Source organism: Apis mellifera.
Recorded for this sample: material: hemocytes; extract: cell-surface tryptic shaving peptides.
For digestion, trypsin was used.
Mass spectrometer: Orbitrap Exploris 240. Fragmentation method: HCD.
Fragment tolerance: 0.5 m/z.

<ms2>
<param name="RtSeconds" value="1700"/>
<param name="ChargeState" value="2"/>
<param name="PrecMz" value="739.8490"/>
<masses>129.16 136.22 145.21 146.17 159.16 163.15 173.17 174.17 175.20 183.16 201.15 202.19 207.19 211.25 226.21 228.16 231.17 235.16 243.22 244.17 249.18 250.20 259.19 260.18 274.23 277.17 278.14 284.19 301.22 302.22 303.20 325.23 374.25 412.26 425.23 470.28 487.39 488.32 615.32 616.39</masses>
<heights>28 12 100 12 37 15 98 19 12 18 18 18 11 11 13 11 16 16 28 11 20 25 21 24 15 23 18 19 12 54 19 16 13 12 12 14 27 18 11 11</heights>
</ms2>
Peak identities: 163.15 -> y2 +SG; 277.17 -> y3 +N; 487.39 -> y5 +PI; 615.32 -> y6 +K; 173.17 -> b2 +TA; 302.22 -> b3 +E; 259.19 -> y3-H2O; 260.18 -> y3-NH3; 470.28 -> y5-NH3; 284.19 -> b3-H2O; 145.21 -> a2; 274.23 -> a3; 159.16 -> W immonium
Candidates, best first: {"TAEFDWNKPINSG": "high, 99%"}
PTMs: none
Elemental formula: C66H95N17O22
Error: -0.2 ppm
Share of listed intensity explained: 51%
Bonds covered: 6 of 12
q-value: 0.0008
Precursor neutral mass: 1477.683 Da
Stretches of unproven order: T1-A2, F4-N7, P9-I10, S12-G13